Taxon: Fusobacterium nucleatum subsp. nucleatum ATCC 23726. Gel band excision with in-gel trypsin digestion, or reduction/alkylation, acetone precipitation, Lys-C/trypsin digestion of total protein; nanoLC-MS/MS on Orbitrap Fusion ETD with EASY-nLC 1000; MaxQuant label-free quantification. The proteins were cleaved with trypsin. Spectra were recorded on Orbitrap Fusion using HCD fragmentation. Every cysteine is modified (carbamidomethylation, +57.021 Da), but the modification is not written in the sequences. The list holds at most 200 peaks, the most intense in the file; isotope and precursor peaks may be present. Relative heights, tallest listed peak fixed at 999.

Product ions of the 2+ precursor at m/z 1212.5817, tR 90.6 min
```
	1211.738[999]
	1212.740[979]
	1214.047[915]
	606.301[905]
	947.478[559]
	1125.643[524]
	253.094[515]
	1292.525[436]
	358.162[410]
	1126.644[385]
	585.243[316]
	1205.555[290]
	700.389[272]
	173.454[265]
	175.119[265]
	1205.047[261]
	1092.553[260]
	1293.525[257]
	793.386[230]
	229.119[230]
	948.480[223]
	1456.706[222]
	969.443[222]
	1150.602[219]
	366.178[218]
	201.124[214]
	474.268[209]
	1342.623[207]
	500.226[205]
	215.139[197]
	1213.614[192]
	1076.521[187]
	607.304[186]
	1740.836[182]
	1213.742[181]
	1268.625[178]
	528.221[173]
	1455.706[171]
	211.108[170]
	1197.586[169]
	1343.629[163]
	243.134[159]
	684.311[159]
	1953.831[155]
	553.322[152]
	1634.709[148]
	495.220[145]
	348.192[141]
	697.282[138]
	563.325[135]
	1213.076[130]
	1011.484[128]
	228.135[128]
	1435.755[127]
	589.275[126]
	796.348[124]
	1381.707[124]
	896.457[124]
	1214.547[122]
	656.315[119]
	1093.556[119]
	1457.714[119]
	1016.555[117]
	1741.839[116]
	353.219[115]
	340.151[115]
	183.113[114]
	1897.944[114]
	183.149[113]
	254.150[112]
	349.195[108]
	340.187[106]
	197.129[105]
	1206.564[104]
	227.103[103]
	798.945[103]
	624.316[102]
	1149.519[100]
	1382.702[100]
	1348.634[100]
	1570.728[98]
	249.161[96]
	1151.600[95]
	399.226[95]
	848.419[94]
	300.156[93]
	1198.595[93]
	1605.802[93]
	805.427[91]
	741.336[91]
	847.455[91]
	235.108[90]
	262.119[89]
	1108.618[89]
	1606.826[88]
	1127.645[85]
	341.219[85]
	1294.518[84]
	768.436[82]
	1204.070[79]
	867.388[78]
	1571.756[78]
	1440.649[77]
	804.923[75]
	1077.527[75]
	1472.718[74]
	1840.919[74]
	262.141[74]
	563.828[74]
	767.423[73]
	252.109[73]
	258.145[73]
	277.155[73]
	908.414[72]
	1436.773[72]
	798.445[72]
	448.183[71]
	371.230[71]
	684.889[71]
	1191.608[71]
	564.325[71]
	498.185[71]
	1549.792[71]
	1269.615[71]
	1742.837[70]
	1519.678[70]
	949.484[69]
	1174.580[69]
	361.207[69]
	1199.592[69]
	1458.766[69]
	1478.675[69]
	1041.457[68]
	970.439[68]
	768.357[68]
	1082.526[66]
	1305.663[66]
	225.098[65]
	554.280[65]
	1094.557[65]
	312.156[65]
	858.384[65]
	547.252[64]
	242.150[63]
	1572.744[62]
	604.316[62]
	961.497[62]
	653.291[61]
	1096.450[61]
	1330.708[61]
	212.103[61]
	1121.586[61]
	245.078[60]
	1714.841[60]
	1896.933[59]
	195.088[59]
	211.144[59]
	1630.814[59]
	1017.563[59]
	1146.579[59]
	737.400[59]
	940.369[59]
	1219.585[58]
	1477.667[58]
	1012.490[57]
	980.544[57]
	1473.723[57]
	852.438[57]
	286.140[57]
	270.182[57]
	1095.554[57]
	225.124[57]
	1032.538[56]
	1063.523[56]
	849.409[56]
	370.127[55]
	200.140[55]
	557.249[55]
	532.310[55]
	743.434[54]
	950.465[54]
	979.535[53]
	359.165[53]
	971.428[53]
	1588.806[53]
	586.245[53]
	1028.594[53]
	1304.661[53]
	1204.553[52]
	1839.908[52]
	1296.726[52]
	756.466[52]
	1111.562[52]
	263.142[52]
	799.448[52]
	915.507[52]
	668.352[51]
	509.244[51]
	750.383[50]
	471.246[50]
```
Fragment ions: y1 +R = 175.119, y4 +NYG = 509.244, y5 +P = 606.301, y8 +PMI = 947.478, y9 +E = 1076.521, y11 +HE = 1342.623, y12 +L = 1455.706, y13 +D = 1570.728, y15 +GL = 1740.836, y16 +V = 1839.908, y17 +G = 1896.933, b5 = 528.221, b6 +G = 585.243, b7 +V = 684.311, b8 +G = 741.336, b10 +LD = 969.443, b11 +L = 1082.526, b12 +H = 1219.585, b13 +E = 1348.634, b14 +E = 1477.667, y5-NH3 = 589.275, a2 = 235.108, a5 = 500.226, a6 = 557.249, a7 = 656.315, p-NH3^2+ = 1204.070, internal GHG = 252.109, internal VGL = 270.182, internal GLD = 286.140, internal GLDL = 399.226, b6 iso1 = 586.245, y5 iso1 = 607.304, y8 iso1 = 948.480, y8 iso2 = 949.484, b10 iso1 = 970.439, y9 iso1 = 1077.527, y11 iso1 = 1343.629, y12 iso1 = 1456.706, y12 iso2 = 1457.714, b14 iso1 = 1478.675, y15 iso1 = 1741.839, y15 iso2 = 1742.837, y16 iso1 = 1840.919, y17 iso1 = 1897.944
Leading candidate: DFAGHGVGLDLHEEPMIPNYGR - good
Chemical formula: C107H158N30O33S | Error: +6.6 ppm | Bonds covered: 13 of 21 | From protein: Methionine aminopeptidase (map, D5RBQ2) | Species: Fusobacterium nucleatum | Precursor neutral mass: 2423.149 Da | Order not shown by the fragments: D1-H5, P15-I17, N19-G21
Further peaks fit a co-eluting peptide: DHIESDVANDAINANFPEIVDK [z=2] - b2 = 253.094, y2 = 262.141, y3 = 361.207, b3 = 366.178, b4 = 495.220, b6 = 697.282, y6 = 700.389, b7 = 796.348, y7 = 847.455, b8 = 867.388, y8 = 961.497, y9 = 1032.538, b10 = 1096.450, y10 = 1146.579, y12 = 1330.708, y15 = 1630.814